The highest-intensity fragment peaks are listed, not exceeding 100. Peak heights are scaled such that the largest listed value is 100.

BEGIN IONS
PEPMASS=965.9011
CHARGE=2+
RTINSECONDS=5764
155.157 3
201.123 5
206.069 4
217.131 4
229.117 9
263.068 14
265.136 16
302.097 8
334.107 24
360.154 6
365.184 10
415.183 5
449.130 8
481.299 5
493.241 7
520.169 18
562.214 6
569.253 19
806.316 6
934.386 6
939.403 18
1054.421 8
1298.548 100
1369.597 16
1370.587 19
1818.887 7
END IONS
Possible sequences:
1. LDADM[Oxidation]APFDSC[Carbamidomethyl]AQQSMK	high, 99%
Modified residues: oxidation on M5 and carbamidomethylation on C11
Elemental formula: C78H123N21O30S3
Calculated monoisotopic mass: 1929.7907 Da
Share of listed intensity explained: 75%
Backbone bonds with an ion: 8 of 16
Source protein: Probable sugar-binding periplasmic protein (PA3190, Q9HZ48)
Position in protein: 344-360
Protein's organism: Pseudomonas aeruginosa
Neutral mass: 1929.788 Da
Ion assignments:
201.123 a(2)
229.117 b(2)
263.068 internal-DM[Oxidation]
302.097 internal-DAD
334.107 internal-ADM[Oxidation]
360.154 internal-PFD
365.184 y(3)
415.183 b(4)
449.130 internal-DADM[Oxidation]
493.241 y(4)
562.214 b(5)
569.253 b(6)-64
939.403 y(8)
1054.421 y(9)
1298.548 y(11)
1369.597 y(12)

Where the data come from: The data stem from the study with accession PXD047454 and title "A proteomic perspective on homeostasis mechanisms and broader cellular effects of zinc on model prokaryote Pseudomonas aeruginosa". Sample species: Pseudomonas aeruginosa PAO1. Proteomic study of how zinc availability affects Pseudomonas aeruginosa, comparing cultures grown in M9 minimal medium with or without 14.2 µM added Zn2+. Strain MPAO1 and a cntM knockout unable to make the zinc-complexing metabolite pseudopaline were used, with biological triplicates analysed by both DDA and DIA. Recorded for this sample: material: cells; medium: M9 minimal medium; time: 16 h (mid-log phase). Digested with trypsin. The mass spectrometer was Q Exactive.